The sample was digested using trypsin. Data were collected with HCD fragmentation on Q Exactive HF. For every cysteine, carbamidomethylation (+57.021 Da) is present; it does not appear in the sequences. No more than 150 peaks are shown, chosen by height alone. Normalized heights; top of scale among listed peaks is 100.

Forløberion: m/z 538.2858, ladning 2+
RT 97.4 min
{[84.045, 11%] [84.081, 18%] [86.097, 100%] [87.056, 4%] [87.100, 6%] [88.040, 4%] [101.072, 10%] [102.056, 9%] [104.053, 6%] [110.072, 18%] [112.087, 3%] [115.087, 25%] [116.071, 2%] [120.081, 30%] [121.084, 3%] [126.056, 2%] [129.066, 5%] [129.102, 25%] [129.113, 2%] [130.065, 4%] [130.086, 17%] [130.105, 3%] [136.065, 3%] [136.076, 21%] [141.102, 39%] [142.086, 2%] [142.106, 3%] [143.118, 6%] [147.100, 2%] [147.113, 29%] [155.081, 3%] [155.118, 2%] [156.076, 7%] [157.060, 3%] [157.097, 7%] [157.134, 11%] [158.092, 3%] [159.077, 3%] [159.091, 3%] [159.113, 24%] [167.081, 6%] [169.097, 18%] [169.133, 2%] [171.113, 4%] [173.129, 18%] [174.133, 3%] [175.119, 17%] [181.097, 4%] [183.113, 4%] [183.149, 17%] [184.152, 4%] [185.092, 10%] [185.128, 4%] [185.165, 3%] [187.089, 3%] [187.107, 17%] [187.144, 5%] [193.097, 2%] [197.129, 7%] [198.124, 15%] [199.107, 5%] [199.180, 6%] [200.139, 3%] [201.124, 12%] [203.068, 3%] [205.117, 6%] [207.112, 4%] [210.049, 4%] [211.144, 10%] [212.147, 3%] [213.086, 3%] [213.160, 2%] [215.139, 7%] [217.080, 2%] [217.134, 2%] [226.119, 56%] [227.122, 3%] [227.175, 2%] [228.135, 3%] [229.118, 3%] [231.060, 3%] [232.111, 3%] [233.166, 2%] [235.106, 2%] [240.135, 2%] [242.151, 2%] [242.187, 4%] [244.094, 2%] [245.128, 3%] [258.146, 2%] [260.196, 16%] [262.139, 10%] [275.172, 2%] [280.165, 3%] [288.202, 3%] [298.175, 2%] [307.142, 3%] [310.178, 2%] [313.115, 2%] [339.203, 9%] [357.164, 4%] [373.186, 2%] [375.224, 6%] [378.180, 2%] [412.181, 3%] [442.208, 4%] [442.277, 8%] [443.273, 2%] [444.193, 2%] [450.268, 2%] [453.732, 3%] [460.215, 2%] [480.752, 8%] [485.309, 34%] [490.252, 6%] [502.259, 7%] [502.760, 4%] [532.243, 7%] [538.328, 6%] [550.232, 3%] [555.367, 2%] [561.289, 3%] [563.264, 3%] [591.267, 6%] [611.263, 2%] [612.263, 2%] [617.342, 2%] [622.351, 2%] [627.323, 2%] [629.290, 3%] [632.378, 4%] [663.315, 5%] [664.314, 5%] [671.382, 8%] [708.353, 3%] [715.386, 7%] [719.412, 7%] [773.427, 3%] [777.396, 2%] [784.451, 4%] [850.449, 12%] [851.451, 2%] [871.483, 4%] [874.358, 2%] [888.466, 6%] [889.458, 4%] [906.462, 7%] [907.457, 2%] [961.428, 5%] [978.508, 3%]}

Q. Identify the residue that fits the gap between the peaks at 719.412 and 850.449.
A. For a gap of 131.037, the match is methionine (M), with residue mass 131.040.

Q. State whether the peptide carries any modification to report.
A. No reportable modification.

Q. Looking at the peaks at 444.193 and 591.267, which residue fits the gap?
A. The difference is 147.074, which corresponds to phenylalanine (F), residue mass 147.068.

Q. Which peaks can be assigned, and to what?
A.
147.113  y1 +K
260.196  y2 +L
485.309  y4 +PQ
632.378  y5 +F
719.412  y6 +S
850.449  y7 +M
978.508  y8 +Q
226.119  b2 +PQ
357.164  b3 +M
444.193  b4 +S
591.267  b5 +F
129.102  y1-H2O
130.086  y1-NH3
242.187  y2-H2O
480.752  y8-H2O^2
198.124  a2
563.264  a5
339.203  int(PQL)
373.186  int(FPQ)
84.045  imm(Q-NH3)
84.081  imm(K-NH3)
86.097  imm(L/I)
101.072  imm(Q)
104.053  imm(M)
120.081  imm(F)
87.100  imm(L/I) iso1
121.084  imm(F) iso1
227.122  b2 iso1
851.451  y7 iso1

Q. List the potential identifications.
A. PQMSFPQLK (confident)

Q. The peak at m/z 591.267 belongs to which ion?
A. For m/z 591.267, the assignment is b5: the first 5 residues (PQMSF), charge 1+.

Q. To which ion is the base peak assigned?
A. The signal at m/z 86.097 corresponds to imm(L/I), namely the immonium ion of leucine or isoleucine.

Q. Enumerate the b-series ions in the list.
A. b2, b3, b4 and b5.